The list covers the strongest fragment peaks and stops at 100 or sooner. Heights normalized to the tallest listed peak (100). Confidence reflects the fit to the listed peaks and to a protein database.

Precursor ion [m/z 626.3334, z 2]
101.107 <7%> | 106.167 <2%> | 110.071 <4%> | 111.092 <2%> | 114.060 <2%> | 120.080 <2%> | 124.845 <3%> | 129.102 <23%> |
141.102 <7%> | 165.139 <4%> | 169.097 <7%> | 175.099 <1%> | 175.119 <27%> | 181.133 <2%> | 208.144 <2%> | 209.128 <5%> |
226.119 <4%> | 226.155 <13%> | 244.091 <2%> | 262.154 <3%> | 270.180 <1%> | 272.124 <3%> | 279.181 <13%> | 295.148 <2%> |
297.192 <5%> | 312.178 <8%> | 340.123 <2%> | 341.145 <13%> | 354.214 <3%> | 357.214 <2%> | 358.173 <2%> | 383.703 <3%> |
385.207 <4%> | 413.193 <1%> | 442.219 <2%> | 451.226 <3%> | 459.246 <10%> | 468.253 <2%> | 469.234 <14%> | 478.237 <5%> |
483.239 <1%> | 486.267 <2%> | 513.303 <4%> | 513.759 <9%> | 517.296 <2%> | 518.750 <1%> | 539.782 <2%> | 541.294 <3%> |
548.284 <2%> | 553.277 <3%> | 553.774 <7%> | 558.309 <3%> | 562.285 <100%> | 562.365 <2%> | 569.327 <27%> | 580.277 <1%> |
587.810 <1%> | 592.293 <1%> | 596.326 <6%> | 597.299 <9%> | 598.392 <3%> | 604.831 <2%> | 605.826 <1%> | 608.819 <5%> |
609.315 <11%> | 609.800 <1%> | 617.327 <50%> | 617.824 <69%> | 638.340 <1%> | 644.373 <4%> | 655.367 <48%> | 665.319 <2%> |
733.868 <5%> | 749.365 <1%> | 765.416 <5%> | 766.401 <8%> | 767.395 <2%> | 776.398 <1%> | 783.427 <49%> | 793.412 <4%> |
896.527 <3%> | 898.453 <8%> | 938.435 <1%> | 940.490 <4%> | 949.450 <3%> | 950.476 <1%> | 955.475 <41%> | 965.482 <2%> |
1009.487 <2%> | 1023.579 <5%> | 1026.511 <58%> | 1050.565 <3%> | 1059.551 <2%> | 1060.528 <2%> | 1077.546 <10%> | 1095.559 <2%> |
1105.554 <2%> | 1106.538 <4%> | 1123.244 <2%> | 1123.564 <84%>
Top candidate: KPAGDQPVFHR [99%]
Modified residues: none | Elemental formula: C56H86N18O15 | Mass error: +0.2 ppm | Intensity explained: 79% | Cleavages seen: 10 of 10 | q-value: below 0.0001 | From protein: Beta-galactosidase (Amuc_1686, B2UM60) | Location: 522-532 | Species: Akkermansia muciniphila
Marked peaks: {"a1": 101.107, "imm H": 110.071, "imm F": 120.080, "PA-28 internal": 141.102, "PA internal": 169.097, "y1": 175.119, "b2-18": 208.144, "b2-17": 209.128, "b5-18^2": 226.119, "b2": 226.155, "DQ internal": 244.091, "b3-18": 279.181, "y2-17": 295.148, "b3": 297.192, "y2": 312.178, "DQP internal": 341.145, "b4": 354.214, "y6-17^2": 383.703, "y3-17": 442.219, "b5-18": 451.226, "y3": 459.246, "y8^2": 478.237, "y9^2": 513.759, "y4-17": 541.294, "y10-18^2": 553.277, "y10-17^2": 553.774, "y4": 558.309, "y10^2": 562.285, "b6-17": 580.277, "b6": 597.299, "prec-18^2": 617.327, "prec-17^2": 617.824, "y5-17": 638.340, "y5": 655.367, "y6-17": 766.401, "b8-17": 776.398, "y6": 783.427, "y7": 898.453, "b9": 940.490, "y8": 955.475, "y9-17": 1009.487, "y9": 1026.511, "b10-17": 1060.528, "b10": 1077.546, "y10-18": 1105.554, "y10-17": 1106.538, "y10": 1123.564}

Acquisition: organism=Akkermansia muciniphila ATCC BAA-835. Conditions of this sample: strain: MucT (ATCC BAA-835); material: cells; medium: basal medium; treatment: vehicle control; time: 21 h. The digest was prepared with trypsin. Instrument: Orbitrap Exploris 480, HCD.